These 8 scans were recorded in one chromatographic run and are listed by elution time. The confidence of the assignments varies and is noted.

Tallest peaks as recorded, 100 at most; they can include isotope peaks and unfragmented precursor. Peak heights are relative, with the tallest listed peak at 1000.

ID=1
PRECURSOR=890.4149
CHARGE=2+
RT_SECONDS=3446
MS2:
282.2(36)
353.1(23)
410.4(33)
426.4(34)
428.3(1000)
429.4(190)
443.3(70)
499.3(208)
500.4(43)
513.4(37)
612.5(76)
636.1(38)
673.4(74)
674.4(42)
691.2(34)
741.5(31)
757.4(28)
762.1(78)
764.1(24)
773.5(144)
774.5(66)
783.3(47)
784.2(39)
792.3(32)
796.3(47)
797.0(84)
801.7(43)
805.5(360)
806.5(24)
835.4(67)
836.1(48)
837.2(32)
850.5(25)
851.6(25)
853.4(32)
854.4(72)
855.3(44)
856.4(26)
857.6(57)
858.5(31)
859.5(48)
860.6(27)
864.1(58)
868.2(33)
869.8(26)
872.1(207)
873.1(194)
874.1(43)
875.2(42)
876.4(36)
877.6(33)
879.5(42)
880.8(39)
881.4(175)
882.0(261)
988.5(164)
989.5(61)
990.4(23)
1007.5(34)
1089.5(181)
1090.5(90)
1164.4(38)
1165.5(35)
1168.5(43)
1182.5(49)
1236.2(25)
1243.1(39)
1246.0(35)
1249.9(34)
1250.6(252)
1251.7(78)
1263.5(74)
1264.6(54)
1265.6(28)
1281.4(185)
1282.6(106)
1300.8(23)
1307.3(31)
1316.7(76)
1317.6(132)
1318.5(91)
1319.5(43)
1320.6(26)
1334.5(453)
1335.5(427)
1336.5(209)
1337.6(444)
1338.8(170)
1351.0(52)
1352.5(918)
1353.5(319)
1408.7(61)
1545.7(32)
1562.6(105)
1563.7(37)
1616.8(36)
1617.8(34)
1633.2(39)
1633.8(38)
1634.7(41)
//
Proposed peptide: no confident match

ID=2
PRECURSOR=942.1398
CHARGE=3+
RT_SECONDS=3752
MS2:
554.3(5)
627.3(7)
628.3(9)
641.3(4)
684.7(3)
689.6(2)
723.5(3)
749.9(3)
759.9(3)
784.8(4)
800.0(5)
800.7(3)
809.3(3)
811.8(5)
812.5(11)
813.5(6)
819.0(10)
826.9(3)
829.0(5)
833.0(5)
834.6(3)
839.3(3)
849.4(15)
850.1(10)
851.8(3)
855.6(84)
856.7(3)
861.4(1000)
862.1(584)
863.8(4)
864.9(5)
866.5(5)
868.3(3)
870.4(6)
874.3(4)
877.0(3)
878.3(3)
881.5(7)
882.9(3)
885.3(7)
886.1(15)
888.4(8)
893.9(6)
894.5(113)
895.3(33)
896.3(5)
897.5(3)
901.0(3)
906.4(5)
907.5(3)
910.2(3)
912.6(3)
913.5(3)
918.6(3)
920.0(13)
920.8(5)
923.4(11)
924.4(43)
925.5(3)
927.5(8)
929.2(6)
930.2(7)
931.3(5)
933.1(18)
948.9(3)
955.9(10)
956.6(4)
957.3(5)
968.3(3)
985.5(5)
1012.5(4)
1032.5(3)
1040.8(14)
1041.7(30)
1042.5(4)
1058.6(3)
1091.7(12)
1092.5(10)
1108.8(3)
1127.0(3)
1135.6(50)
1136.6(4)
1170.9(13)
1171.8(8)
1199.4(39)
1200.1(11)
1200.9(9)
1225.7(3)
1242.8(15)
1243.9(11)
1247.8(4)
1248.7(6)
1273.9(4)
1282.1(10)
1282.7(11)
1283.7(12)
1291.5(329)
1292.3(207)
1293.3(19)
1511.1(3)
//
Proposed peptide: AAVPSGASTGINEAVELRDGDKSVYMGK picked at isotope +2
ID confidence: 80%
Alternatives: AAVPSGASTGIN(+0.98)EAVELRDGDKSVYMGK picked at isotope +1, probability 10%
A deamidated peptide is hard to tell from a heavier isotope of the unmodified one.
Fragment assignments (best match):
1199.4,y23²⁺
1291.5,y25²⁺
861.4,y25³⁺
862.1,b18²⁺
855.6,y25-NH3³⁺ or y25-H2O³⁺
894.5,b11-H2O or y26³⁺

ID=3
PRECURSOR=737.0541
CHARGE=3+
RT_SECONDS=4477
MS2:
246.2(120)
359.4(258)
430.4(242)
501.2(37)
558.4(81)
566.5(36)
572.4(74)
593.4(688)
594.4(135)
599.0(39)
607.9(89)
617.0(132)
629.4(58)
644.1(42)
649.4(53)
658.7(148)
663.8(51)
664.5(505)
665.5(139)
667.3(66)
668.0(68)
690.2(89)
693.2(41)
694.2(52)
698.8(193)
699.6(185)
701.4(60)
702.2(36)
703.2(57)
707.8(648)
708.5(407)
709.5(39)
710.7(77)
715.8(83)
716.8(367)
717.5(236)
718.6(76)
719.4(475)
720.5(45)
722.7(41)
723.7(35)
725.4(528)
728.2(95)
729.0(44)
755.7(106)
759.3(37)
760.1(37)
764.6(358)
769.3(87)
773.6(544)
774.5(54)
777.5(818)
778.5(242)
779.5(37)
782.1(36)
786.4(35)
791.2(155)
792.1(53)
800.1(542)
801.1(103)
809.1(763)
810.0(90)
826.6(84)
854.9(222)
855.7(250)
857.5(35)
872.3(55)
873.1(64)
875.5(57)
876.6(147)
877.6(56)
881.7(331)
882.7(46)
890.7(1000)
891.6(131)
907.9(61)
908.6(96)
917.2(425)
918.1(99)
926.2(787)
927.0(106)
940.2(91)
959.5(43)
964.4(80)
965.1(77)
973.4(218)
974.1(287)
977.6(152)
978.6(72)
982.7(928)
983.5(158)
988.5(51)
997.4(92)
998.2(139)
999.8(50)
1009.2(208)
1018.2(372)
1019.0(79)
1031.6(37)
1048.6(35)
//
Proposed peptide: KTNDVAGDGTTTATVLAYAIAR
ID confidence: 99%
Alternatives: none in contention
Fragment assignments:
246.2,y2
359.4,y3
430.4,y4
593.4,y5
664.5,y6
777.5,y7
876.6,y8
977.6,y9
1048.6,y10
791.2,y16²⁺
826.6,y17²⁺
558.4,b5
629.4,b6
959.5,b10
716.8,b15²⁺
773.6,b16²⁺
809.1,b17²⁺
890.7,b18²⁺
926.2,b19²⁺
982.7,b20²⁺
1018.2,b21²⁺
1031.6,y10-NH3
607.9,b13-H2O²⁺
764.6,b16-H2O²⁺
800.1,b17-H2O²⁺
881.7,b18-H2O²⁺
917.2,b19-H2O²⁺
1009.2,b21-H2O²⁺
617.0,b13²⁺ or y12-H2O²⁺
594.4,y5 iso1
665.5,y6 iso1
778.5,y7 iso1
877.6,y8 iso1
978.6,y9 iso1

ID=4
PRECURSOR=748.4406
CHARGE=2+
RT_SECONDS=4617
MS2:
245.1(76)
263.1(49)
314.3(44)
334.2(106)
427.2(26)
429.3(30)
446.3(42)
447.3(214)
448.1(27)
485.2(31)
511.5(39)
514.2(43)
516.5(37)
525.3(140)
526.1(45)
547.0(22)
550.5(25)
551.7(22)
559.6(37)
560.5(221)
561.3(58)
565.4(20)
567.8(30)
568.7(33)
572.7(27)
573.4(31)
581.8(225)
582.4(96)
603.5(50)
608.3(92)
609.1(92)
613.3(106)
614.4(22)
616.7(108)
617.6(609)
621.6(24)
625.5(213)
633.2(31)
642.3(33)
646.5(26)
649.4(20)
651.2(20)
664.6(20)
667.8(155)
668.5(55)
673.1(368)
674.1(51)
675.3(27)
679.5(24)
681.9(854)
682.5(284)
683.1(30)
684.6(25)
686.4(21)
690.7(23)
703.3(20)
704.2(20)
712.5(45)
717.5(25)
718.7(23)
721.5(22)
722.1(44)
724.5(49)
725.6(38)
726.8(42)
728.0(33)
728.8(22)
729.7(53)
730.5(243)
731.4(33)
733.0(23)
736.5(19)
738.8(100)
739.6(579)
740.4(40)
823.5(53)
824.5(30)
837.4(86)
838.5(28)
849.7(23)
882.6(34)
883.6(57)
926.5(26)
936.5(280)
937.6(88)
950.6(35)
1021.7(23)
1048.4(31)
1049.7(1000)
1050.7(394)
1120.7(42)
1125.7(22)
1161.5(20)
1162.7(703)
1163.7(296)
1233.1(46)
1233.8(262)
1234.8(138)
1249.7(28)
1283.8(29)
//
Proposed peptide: VLGTNKPLLIIAED
ID confidence: 99%
Alternatives: none in contention
Fragment assignments:
263.1,y2
334.2,y3
447.3,y4
560.5,y5
673.1,y6
883.6,y8
1125.7,y10
1283.8,y12
485.2,b5
613.3,b6
823.5,b8
936.5,b9
1049.7,b10
525.3,b10²⁺
1162.7,b11
581.8,b11²⁺
1233.8,b12
617.6,b12²⁺
681.9,b13²⁺
245.1,y2-H2O
429.3,y4-H2O
739.6,p-H2O²⁺
448.1,y4 iso1
614.4,b6 iso1
674.1,y6 iso1
824.5,b8 iso1
937.6,b9 iso1
1050.7,b10 iso1
1163.7,b11 iso1
1234.8,b12 iso1

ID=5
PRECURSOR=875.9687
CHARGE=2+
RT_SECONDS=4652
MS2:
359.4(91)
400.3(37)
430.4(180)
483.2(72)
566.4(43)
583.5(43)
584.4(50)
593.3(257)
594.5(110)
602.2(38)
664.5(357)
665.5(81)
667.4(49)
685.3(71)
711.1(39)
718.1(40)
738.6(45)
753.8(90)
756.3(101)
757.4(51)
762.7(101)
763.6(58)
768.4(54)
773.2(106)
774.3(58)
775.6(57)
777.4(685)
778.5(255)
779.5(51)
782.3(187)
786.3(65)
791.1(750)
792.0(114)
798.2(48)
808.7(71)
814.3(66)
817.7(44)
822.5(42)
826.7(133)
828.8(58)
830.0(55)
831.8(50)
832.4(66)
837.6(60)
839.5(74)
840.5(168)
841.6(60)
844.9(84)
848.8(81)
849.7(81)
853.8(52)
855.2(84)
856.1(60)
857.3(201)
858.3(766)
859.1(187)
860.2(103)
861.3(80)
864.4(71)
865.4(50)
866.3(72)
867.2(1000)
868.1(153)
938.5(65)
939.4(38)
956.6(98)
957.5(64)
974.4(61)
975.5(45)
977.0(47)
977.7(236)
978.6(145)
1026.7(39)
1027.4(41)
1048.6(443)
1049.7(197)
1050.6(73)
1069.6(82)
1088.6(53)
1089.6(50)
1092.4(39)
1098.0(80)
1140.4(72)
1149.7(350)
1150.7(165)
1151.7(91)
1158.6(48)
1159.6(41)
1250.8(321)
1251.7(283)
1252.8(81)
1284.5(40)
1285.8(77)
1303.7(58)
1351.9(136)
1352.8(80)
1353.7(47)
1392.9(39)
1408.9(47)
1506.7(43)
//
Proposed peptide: VAGDGTTTATVLAYAIAR
ID confidence: 99%
Alternatives: none in contention
Fragment assignments:
359.4,y3
430.4,y4
593.3,y5
664.5,y6
777.4,y7
977.7,y9
1048.6,y10
1149.7,y11
1250.8,y12
1351.9,y13
1408.9,y14
762.7,y15²⁺
791.1,y16²⁺
826.7,y17²⁺
400.3,b5
974.4,b11
1158.6,b13
1392.9,b15
483.2,b6-H2O
584.4,b7-H2O
956.6,b11-H2O
1069.6,b12-H2O
1303.7,b14-H2O
867.2,p-H2O²⁺
594.5,y5 iso1
665.5,y6 iso1
778.5,y7 iso1
957.5,b11-H2O iso1
975.5,b11 iso1
978.6,y9 iso1
1049.7,y10 iso1
1150.7,y11 iso1
1159.6,b13 iso1
1251.7,y12 iso1
1352.8,y13 iso1

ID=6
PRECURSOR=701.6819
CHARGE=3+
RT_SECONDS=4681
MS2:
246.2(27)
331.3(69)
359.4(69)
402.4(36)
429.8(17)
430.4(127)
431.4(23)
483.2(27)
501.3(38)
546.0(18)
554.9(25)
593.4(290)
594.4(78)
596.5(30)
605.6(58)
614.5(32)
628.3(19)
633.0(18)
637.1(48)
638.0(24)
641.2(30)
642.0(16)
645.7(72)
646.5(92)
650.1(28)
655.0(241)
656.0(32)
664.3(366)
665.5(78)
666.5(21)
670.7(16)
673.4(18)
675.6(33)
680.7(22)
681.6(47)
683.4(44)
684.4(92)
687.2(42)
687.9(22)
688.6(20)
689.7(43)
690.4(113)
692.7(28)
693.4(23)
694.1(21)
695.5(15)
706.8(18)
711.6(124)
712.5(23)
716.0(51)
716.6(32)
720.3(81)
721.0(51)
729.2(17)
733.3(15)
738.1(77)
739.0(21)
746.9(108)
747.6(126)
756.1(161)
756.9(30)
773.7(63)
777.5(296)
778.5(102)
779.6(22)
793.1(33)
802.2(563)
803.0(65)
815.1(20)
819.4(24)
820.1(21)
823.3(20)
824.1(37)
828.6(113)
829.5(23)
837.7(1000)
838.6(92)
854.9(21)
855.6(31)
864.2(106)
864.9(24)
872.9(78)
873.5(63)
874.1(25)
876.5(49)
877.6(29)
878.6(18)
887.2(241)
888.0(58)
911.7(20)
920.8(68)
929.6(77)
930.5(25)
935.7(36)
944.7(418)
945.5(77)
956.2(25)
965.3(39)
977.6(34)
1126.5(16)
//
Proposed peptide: none found

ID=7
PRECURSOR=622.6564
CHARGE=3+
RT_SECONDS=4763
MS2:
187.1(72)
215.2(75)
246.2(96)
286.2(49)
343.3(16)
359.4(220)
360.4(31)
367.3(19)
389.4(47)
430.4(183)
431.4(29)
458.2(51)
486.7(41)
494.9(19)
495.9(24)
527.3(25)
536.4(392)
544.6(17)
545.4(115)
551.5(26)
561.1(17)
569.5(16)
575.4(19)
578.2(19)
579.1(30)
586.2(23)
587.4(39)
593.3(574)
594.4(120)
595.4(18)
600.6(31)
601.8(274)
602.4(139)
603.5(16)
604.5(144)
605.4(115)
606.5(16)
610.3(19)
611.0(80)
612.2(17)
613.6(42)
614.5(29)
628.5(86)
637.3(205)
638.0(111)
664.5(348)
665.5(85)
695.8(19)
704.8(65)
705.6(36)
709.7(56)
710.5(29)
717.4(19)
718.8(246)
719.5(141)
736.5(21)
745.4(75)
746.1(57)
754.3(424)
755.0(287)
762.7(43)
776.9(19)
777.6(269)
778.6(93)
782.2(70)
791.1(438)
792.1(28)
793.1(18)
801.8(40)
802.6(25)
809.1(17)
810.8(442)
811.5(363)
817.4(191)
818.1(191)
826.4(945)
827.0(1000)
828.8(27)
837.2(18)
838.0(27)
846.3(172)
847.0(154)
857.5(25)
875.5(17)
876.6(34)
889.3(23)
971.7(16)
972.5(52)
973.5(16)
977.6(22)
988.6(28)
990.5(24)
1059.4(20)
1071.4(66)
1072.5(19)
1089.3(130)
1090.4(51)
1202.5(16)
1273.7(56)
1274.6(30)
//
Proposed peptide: DVAGDGTTTATVLAYAIAR
ID confidence: 99%
Alternatives: none in contention
Fragment assignments:
246.2,y2
359.4,y3
430.4,y4
593.3,y5
664.5,y6
777.6,y7
389.4,y7²⁺
876.6,y8
977.6,y9
762.7,y15²⁺
791.1,y16²⁺
826.4,y17²⁺
215.2,b2
286.2,b3
458.2,b5
889.3,b10
990.5,b11
495.9,b11²⁺
545.4,b12²⁺
601.8,b13²⁺
1273.7,b14
637.3,b14²⁺
718.8,b15²⁺
754.3,b16²⁺
810.8,b17²⁺
846.3,b18²⁺
972.5,b11-H2O
536.4,b12-H2O²⁺
628.5,b14-H2O²⁺
187.1,a2
360.4,y3 iso1
431.4,y4 iso1
594.4,y5 iso1
665.5,y6 iso1
778.6,y7 iso1
973.5,b11-H2O iso1
1274.6,b14 iso1

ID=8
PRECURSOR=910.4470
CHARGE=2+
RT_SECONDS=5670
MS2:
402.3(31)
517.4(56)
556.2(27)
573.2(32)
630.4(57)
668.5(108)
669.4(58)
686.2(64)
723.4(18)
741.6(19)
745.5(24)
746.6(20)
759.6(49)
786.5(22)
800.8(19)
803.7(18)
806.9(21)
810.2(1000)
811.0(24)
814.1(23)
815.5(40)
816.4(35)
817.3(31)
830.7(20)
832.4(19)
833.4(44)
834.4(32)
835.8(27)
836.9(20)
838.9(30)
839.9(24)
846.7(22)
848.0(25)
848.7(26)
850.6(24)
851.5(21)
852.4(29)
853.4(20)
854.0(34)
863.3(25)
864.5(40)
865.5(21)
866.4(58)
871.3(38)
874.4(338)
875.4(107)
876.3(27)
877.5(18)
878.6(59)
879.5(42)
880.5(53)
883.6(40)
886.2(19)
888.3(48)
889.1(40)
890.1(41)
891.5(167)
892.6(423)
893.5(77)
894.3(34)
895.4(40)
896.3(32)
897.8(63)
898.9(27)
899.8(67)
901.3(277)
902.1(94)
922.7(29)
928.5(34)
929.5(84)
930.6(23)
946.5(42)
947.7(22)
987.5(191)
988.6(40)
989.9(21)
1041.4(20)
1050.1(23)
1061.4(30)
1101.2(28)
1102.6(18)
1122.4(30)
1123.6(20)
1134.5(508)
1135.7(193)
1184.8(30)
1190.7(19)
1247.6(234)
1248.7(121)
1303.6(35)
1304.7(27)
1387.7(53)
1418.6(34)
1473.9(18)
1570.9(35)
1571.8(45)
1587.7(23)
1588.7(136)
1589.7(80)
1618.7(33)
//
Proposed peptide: no peptide assigned

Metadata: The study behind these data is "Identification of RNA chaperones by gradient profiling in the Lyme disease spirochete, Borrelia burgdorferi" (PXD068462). Organism of origin: Borreliella burgdorferi. Cell lysate separated on 10-40% glycerol gradient into 20 fractions; filter-aided SDS/urea digestion with trypsin, C18 desalting; nanoAcquity BEH C18 nanoLC, LTQ Orbitrap Velos, top-10 data-dependent CID, label-free. Recorded for this sample: run type: fraction series; strain: B31-5A4; material: cell lysate; medium: BSK-II medium; extract: glycerol gradient 10-40% fraction; fraction: fraction 7. The protease used was trypsin. Note that the data were acquired on LTQ Orbitrap Velos with CID fragmentation. MS2 resolution: low (0.5 m/z tolerance).